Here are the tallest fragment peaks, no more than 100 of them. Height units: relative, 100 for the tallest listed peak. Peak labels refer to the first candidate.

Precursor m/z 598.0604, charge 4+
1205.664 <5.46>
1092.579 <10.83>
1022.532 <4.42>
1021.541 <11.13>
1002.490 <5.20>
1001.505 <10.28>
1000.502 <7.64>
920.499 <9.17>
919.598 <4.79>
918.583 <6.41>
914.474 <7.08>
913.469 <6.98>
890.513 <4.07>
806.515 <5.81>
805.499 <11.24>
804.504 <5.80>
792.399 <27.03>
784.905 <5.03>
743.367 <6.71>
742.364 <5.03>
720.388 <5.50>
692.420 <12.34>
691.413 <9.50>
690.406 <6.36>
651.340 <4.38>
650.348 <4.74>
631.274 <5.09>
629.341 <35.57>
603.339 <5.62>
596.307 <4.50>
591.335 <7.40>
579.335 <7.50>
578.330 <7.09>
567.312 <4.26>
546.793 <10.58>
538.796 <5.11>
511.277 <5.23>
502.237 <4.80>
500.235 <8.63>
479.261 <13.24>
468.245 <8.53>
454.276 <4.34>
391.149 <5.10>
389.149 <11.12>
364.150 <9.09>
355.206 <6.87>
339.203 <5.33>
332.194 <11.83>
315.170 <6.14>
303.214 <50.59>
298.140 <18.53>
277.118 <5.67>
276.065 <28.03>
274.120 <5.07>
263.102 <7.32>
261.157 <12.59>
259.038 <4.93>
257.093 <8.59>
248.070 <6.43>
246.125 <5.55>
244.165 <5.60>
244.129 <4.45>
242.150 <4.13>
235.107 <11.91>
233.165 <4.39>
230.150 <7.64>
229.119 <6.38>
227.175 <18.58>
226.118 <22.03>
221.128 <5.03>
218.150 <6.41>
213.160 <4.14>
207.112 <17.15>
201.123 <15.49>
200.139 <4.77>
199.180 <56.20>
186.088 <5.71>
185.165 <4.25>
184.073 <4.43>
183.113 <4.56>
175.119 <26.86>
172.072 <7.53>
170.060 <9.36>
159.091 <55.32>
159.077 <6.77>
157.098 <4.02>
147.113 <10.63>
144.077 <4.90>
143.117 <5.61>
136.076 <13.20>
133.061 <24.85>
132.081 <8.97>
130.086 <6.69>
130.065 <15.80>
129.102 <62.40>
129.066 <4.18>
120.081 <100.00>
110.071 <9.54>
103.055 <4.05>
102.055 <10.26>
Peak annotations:
- 175.119: y1
- 303.214: y2
- 629.341: y5
- 315.170: y5++
- 792.399: y6
- 920.499: y7
- 1021.541: y8
- 511.277: y8++
- 1092.579: y9
- 546.793: y9++
- 1205.664: y10
- 603.339: y10++
- 720.388: y12++
- 784.905: y13++
- 227.175: b2
- 199.180: a2
- 332.194: int. FLA
- 364.150: int. SFE
- 102.055: immonium E
- 120.081: immonium F
- 136.076: immonium Y
- 159.091: immonium W
Sequence: LIWSSSFESFLATKYPNDKR (near certain)
Modifications: none
Calculated mass: 2388.2114 Da
Precursor mass error: +0.5 ppm
Cleavages seen: 11 of 19
Source protein: 2-oxoglutarate dehydrogenase, mitochondrial (tca-7, Q7SC30)
Protein positions: 424-443
Observed mass: 2388.212 Da
Stretches of unproven order: W3-F7, S9-F10, P16-D18

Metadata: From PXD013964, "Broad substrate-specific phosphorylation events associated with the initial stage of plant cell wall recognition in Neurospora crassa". Taxonomy: Neurospora crassa. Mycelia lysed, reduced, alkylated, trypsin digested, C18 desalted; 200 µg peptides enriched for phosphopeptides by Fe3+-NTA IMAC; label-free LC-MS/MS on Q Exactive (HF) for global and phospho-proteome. The digestion used trypsin.